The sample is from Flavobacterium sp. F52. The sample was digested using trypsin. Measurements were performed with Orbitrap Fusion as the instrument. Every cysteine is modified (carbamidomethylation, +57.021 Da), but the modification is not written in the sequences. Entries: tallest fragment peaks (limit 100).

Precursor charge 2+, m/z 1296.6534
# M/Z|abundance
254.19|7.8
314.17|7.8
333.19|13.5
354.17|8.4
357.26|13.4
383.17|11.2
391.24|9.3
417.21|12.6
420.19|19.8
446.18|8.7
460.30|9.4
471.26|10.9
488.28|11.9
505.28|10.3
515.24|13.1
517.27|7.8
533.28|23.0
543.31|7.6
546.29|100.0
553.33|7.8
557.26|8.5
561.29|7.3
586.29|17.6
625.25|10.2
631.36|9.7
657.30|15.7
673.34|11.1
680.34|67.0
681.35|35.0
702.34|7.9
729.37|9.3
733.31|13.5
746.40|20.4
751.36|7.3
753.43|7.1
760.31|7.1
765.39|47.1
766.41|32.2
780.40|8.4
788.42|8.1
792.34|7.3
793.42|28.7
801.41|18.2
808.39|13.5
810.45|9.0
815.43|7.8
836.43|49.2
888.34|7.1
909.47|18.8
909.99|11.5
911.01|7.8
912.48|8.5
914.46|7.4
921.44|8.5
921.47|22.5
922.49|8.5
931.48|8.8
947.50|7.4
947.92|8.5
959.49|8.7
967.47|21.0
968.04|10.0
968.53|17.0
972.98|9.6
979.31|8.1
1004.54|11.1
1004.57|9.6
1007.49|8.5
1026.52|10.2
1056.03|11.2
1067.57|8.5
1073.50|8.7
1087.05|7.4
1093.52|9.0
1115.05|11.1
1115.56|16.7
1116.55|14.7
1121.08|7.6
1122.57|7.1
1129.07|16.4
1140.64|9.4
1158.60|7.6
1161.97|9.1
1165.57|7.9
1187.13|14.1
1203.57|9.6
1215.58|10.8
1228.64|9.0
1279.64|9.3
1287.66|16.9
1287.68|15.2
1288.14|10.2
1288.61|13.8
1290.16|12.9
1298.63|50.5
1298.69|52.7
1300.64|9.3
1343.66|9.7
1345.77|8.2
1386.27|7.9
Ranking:
#1 GYQALFLQGGASTAFLMAPYNLMK, 99%
Modifications: none
Formula: C120H182N28O32S2
Theoretical neutral mass: 2591.2916 Da
Precursor error: +0.2 ppm
Intensity explained: 27%
Backbone bonds with an ion: 12 of 23
Precursor neutral mass: 2591.292 Da
Interpreted peaks: 391.24: y3, 420.19: b4, 505.28: y4, 533.28: b5, 680.34: b6, 765.39: y6, 793.42: b7, 836.43: y7, 921.47: b8, 967.47: y8, 1087.05: y20(2+), 1122.57: y21(2+), 1287.66: p-H2O(2+), 1288.14: p-NH3(2+), 1298.69: y11